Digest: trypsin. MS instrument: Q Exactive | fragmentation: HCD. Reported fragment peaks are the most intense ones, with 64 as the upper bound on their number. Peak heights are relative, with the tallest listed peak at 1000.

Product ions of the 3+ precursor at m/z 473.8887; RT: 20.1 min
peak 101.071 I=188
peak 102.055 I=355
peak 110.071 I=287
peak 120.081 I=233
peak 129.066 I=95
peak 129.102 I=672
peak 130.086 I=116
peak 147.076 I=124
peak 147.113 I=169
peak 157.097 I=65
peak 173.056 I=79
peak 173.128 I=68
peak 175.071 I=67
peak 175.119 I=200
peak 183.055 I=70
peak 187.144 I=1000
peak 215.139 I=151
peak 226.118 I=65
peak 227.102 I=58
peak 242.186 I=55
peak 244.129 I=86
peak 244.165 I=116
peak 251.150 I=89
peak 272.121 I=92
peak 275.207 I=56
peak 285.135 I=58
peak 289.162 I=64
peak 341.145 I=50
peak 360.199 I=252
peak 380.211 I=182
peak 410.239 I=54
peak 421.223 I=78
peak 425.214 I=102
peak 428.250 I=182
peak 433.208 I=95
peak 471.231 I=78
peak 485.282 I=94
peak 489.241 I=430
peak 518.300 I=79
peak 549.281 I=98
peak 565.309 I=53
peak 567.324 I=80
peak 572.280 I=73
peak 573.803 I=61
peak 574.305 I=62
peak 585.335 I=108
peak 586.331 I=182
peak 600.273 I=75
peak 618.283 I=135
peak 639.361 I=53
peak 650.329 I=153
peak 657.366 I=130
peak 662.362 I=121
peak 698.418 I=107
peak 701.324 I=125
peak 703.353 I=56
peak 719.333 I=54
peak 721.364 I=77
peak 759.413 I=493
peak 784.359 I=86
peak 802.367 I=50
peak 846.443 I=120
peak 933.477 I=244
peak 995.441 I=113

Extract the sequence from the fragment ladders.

The precursor sits at m/z 473.8887 with charge 3+, so the neutral mass is 1418.644 Da.

y-ion ladder, read starting at the C-terminus, from H2O plus a proton (19.018):
y1 175.119: +156.101 = R
y2 289.162: +114.043 = N
y3 360.199: +71.037 = A
y4 489.241: +129.042 = E
y5 618.283: +129.042 = E
y6 719.333: +101.050 = T
y8 995.441: +276.108 = a gap that fits E + F (order open)
Gap between the last y ion and the whole peptide (MH+): 424.21 = an unread stretch

Here is the b series, read from the N-terminus and starting from a proton (1.007):
b2 175.071: +174.064 = a mass that would fit S + S
b4 425.214: +250.143 = a gap that fits H + L/I (order open)
b5 572.280: +147.066 = F
b6 701.324: +129.044 = E
b7 802.367: +101.043 = T

Putting the steps together: [174.064][250.143]FETEEANR. This is not a full sequence.

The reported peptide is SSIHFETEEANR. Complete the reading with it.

SS accounts for the 174.064 gap (calc. 174.064).
IH accounts for the 250.143 gap (calc. 250.143).
Whole peptide: calculated 1418.643 Da, measured 1418.644.

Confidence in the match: 99%
Fragment annotation: {"102.055": "imm. E", "110.071": "imm. H", "120.081": "imm. F", "147.076": "a2", "175.071": "b2", "175.119": "y1", "289.162": "y2", "360.199": "y3", "425.214": "b4", "471.231": "y4-H2O", "489.241": "y4", "572.280": "b5", "600.273": "y5-H2O", "618.283": "y5", "701.324": "b6", "719.333": "y6", "784.359": "b7-H2O", "802.367": "b7", "995.441": "y8"}
Probable second peptide in the scan: KQQISLATQM(+15.99)VR, 3+, precursor 473.60. Ions: y3 421.223, y4 549.281, b5 585.335, y5 650.329, b6 698.418, y6 721.364